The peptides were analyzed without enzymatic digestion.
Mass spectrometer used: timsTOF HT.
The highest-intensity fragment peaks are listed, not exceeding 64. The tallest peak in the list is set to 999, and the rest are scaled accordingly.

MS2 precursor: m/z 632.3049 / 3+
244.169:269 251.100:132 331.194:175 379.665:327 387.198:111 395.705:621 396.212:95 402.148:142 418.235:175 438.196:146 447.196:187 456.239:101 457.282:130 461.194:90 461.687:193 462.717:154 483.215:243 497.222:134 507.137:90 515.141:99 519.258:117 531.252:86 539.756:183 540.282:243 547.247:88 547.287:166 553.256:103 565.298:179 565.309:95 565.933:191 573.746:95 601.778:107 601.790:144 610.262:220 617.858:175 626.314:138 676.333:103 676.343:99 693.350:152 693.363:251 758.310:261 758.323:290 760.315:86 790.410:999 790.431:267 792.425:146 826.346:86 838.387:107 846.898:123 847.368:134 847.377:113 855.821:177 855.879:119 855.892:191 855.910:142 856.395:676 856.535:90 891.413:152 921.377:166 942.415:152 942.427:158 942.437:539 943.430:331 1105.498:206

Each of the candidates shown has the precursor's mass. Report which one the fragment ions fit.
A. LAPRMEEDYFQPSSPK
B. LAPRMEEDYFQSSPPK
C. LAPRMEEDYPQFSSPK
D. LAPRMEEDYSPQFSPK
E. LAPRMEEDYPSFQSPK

LAPRMEEDYPQFSSPK, choice C. A count of matched b and y ions gives 10 for A, 8 for B, 13 for C, 9 for D and 11 for E.

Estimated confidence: high, 99%
Fragment ions:
* 244.17 = y2
* 331.19 = y3
* 387.20 = y7-NH3 2+
* 395.71 = y7 2+
* 418.24 = y4
* 456.24 = internal APRM
* 462.72 = b8-H2O 2+
* 547.25 = internal PQFSS
* 547.29 = y5-H2O
* 553.26 = b9 2+
* 565.30 = y5
* 601.78 = b10 2+
* 676.33 = y6-NH3
* 693.35 = y6
* 758.31 = internal PRMEED
* 790.41 = y7
* 846.90 = y14-H2O 2+
* 847.38 = y14-NH3 2+
* 855.89 = y14 2+
* 891.41 = y15 2+
* 942.44 = b8
* 1105.50 = b9